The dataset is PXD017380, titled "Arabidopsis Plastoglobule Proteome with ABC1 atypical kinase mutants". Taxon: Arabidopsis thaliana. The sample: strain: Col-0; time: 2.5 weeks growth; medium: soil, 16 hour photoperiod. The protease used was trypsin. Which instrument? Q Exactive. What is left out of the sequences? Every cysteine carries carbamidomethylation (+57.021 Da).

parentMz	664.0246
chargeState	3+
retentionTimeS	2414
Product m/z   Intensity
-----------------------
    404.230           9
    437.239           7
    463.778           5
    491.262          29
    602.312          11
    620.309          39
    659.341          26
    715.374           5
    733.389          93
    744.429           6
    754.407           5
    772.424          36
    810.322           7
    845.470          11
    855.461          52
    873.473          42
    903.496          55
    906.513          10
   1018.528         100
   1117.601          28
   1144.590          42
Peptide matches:
* KSSVAEGLTVDGILESWAK, 0.99
PTMs: none; Precursor mass error: +5.1 ppm; Intensity explained: 95%; Backbone bonds with an ion: 11 of 18; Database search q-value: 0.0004; Species: Arabidopsis thaliana; Neutral mass: 1989.052 Da
Labelled peaks: {"y3": 404.230, "b9(2+)": 437.239, "y4": 491.262, "b6": 602.312, "y5": 620.309, "b7": 659.341, "y6-H2O": 715.374, "y6": 733.389, "a8": 744.429, "b8-H2O": 754.407, "b8": 772.424, "b9-H2O": 855.461, "b9": 873.473, "y8": 903.496, "y9": 1018.528, "y10": 1117.601, "b12": 1144.590}